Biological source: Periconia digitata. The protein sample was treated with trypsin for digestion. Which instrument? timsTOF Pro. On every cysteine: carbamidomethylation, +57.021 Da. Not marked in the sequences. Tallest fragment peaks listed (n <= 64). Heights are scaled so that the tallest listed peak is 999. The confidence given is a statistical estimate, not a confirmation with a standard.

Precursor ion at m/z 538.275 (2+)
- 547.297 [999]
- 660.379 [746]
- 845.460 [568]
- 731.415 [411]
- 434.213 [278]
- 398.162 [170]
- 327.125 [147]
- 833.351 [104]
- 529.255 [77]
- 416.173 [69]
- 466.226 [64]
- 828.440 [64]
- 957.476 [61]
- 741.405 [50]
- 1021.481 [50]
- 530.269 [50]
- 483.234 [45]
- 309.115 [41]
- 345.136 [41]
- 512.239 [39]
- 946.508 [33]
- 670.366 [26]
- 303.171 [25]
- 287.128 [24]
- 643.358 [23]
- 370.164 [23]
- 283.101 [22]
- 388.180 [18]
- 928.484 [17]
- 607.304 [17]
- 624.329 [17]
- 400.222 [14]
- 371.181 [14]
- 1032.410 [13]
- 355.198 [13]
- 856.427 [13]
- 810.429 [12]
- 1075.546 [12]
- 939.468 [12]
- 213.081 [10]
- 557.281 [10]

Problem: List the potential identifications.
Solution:
  ETNAILMQR, 99%

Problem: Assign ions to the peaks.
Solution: [(547.297, "y4"), (660.379, "y5"), (845.460, "y7"), (731.415, "y6"), (434.213, "y3"), (398.162, "b4-H2O"), (327.125, "b3-H2O"), (529.255, "b5"), (416.173, "b4"), (530.269, "y4-NH3"), (345.136, "b3"), (946.508, "y8"), (303.171, "y2"), (643.358, "y5-NH3"), (388.180, "a4"), (928.484, "y8-H2O"), (624.329, "b6-H2O"), (1075.546, "precursor")]

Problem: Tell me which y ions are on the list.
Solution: y2, y3, y4, y5, y6, y7 and y8.

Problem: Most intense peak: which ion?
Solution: Identity of m/z 547.297: y4 - the last 4 residues (LMQR), charge 1+.

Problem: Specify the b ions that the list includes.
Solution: b3, b4 and b5.